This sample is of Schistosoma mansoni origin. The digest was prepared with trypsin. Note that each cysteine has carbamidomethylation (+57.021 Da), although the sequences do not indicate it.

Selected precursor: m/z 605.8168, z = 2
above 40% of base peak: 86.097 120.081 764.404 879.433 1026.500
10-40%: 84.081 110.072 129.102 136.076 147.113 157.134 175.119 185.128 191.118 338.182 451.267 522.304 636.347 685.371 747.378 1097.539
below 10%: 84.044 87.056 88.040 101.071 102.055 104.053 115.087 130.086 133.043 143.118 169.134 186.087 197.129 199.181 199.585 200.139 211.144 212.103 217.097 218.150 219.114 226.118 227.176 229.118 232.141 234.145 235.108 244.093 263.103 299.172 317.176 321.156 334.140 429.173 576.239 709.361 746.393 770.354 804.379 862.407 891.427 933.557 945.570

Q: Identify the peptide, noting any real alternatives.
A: LAFDQNAIYR, probability 99%

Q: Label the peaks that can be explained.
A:
  86.097 immonium L/I
  120.081 immonium F
  879.433 y7
  1026.500 y8
  764.404 y6
  636.347 y5
  157.134 a2
  1097.539 y9
  185.128 b2
  136.076 immonium Y
  522.304 y4
  338.182 y2
  175.119 y1
  747.378 y6-NH3
  191.118 int(AF-CO)
  451.267 y3
  84.044 immonium Q-NH3
  263.103 int(FD)
  862.407 y7-NH3
  101.071 immonium Q
  244.093 int(DQ)
  235.108 int(FD-CO)
  88.040 immonium D
  429.173 int(DQNA)
  87.056 immonium N
  321.156 y2-NH3
  334.140 int(AFD)
  219.114 int(AF)
  299.172 int(NAI)
  186.087 int(NA)

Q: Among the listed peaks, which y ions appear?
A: y1, y2, y3, y4, y5, y6, y7, y8 and y9.

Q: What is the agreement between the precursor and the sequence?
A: With a calculated m/z of 605.8144, the error comes to +4.0 ppm.

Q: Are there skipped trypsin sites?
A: Missed sites: 0.